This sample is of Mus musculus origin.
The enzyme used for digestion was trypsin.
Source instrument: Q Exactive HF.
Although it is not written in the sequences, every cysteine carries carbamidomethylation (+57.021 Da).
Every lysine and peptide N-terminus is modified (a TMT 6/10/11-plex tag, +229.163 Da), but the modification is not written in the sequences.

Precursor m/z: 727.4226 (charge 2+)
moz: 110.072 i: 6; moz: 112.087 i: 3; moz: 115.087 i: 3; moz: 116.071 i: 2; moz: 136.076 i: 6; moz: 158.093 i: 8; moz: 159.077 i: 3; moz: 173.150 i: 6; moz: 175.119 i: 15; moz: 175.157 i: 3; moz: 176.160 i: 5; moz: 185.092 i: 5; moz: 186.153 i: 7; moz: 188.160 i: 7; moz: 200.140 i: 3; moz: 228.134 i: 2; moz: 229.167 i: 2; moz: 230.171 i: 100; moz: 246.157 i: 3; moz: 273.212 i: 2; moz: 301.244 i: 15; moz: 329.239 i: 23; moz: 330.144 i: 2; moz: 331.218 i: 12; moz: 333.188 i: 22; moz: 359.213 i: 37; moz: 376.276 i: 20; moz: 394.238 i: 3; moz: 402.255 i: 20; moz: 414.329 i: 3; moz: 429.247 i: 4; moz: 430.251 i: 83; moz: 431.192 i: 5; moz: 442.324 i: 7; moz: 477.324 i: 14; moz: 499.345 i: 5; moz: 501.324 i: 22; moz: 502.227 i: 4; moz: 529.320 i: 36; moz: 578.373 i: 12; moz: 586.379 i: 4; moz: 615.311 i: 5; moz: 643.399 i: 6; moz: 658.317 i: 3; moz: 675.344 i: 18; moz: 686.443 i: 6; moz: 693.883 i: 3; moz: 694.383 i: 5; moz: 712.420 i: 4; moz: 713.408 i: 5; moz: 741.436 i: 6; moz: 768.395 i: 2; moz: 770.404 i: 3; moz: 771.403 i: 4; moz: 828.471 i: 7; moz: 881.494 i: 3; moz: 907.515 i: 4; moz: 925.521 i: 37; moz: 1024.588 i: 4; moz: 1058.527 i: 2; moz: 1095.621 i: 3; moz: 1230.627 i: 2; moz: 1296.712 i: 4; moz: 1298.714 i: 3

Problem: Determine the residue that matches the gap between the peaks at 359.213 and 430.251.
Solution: The spacing comes out at 71.038. That corresponds to alanine (A), residue mass 71.037.

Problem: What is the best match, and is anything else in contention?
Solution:
1. EAVPSYTTK: secure

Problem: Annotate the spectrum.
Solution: 136.076 -> immonium Y, 185.092 -> internal PS, 230.171 -> cleaved tag, 331.218 -> a1, 359.213 -> b1, 376.276 -> y1, 402.255 -> a2, 430.251 -> b2, 477.324 -> y2, 501.324 -> a3, 529.320 -> b3, 578.373 -> y3, 713.408 -> b5, 741.436 -> y4, 828.471 -> y5, 907.515 -> y6-H2O, 925.521 -> y6, 1024.588 -> y7, 1095.621 -> y8

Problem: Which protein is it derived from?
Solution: Leucine-rich repeat-containing protein 2 (Lrrc2, Q8VDB8), residues 356 to 364.

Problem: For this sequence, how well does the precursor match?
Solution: Calculated m/z 727.4188 implies an error of +5.3 ppm.